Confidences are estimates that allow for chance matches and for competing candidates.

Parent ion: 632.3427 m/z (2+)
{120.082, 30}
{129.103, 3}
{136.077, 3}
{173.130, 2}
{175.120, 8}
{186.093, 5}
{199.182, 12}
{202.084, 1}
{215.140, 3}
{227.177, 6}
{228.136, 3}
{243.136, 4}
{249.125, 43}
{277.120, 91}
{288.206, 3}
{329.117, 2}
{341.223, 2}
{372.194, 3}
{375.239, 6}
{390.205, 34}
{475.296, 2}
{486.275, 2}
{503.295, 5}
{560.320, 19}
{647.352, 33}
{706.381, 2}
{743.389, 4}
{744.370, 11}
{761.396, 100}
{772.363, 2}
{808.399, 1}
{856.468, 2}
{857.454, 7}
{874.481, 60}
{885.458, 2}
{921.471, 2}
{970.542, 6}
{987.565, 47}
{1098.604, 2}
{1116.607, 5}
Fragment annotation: y1 175.120, y2 288.206, y3 375.239, y5 560.320, y6 647.352, y8 874.481, y9 987.565, y10 1116.607, b2 277.120, b3 390.205, b4 503.295, b7 761.396, y4-17 486.275, y7-18 743.389, y8-18 856.468, y8-17 857.454, y9-17 970.542, y10-18 1098.604, b3-18 372.194, a2 249.125, a4 475.296, LL-28 internal 199.182, NS internal 202.084, EL-28 internal 215.140, LL internal 227.177, LN internal 228.136, EL internal 243.136, LLN internal 341.223, imm F 120.082
Peptide: FELLNSGQSIR, confident, 99%
Calculated mass: 1262.6619 Da | Precursor mass error: +7.1 ppm | Matched intensity: 94% | Protein: All-trans-retinol dehydrogenase [NAD(+)] ADH7 (ADH7, P40394) | Position in protein: 371-381 | Species: Homo sapiens | Measured neutral mass: 1262.671 Da | Residues the ladder does not order: none

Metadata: Organism: Homo sapiens. MS/MS fragmentation: HCD.